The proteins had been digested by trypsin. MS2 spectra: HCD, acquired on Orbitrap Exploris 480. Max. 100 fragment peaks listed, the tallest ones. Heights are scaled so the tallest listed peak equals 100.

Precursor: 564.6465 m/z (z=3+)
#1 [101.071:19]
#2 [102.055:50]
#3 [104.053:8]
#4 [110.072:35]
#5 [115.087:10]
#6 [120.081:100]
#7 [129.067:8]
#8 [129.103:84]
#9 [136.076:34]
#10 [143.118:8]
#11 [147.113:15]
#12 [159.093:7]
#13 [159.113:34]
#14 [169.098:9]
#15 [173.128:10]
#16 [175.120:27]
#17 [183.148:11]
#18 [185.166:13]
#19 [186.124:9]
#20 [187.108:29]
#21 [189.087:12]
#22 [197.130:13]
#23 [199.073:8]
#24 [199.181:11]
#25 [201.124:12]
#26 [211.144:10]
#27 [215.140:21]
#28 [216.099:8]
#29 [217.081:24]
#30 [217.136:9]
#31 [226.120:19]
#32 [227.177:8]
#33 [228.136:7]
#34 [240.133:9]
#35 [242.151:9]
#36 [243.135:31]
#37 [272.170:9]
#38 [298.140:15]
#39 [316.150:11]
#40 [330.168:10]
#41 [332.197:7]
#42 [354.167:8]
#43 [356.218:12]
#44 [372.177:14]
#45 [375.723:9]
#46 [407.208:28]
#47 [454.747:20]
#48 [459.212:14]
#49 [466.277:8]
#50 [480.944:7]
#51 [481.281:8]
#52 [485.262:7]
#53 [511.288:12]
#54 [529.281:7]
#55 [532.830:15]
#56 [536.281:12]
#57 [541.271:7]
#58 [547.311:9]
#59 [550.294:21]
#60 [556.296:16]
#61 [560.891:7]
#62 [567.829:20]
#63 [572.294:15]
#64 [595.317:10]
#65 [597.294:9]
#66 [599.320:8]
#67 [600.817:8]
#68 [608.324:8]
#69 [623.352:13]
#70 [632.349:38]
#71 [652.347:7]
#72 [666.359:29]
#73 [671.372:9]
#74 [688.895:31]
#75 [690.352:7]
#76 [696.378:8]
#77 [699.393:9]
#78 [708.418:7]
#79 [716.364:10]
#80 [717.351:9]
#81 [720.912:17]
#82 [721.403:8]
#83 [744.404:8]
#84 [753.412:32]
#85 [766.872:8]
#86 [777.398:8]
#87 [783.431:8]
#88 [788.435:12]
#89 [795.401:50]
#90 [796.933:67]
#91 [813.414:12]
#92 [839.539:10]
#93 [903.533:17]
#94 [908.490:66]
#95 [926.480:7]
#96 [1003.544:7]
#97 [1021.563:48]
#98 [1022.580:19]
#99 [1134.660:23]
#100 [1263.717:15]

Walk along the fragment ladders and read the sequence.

The neutral mass calculated from the precursor m/z 564.6465 and charge 3+ is 1690.918 Da.

Reading from the C-terminal end, the y series starts at water plus a proton (19.018):
y1 175.120: +156.102 = R
y3 466.277: +291.157 = maybe K + Y; order not shown
y4 595.317: +129.040 = E
y5 666.359: +71.042 = A
y6 795.401: +129.042 = E
y7 908.490: +113.089 = L/I
y8 1021.563: +113.073 = L/I
y9 1134.660: +113.097 = L/I
y10 1263.717: +129.057 = E
Last y ion to whole peptide (MH+): 428.21 = a gap, left open

b series read N-terminus first; origin at a proton (1.007):
b2 187.108: +186.101 = maybe S + V; order not shown
b3 316.150: +129.042 = E
b ion 671.372: +355.222 = a gap, left open

b 316.150 plus y 1263.717 differs from the neutral mass plus two protons by 113.07 = L/I

What the steps support is <gap 186.101>ELELLLEAE<gap 291.157>R; they leave the rest open. Each L may be isoleucine.

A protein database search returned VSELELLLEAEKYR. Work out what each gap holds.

The gap of 186.101 is VS, calculated 186.100.
The gap of 291.157 is KY, calculated 291.158.
Its calculated mass is 1690.914 Da, and the precursor gives 1690.918.

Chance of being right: 99%
Assignments:
102.055: imm. E
136.076: imm. Y
159.113: a2
169.098: b2-H2O
175.120: y1
187.108: b2
298.140: b3-H2O
316.150: b3
330.168: SEL internal
354.167: ELE-H2O internal
356.218: LEL internal
372.177: ELE internal
454.747: y7^2+
459.212: SELE internal
466.277: y3
485.262: ELEL internal
511.288: y8^2+
567.829: y9^2+
595.317: y4
623.352: y10-H2O^2+
632.349: y10^2+
666.359: y5
671.372: b6
688.895: y11^2+
744.404: y12-H2O^2+
753.412: y12^2+
777.398: y6-H2O
795.401: y6
796.933: y13^2+
908.490: y7
1003.544: y8-H2O
1021.563: y8
1134.660: y9
1263.717: y10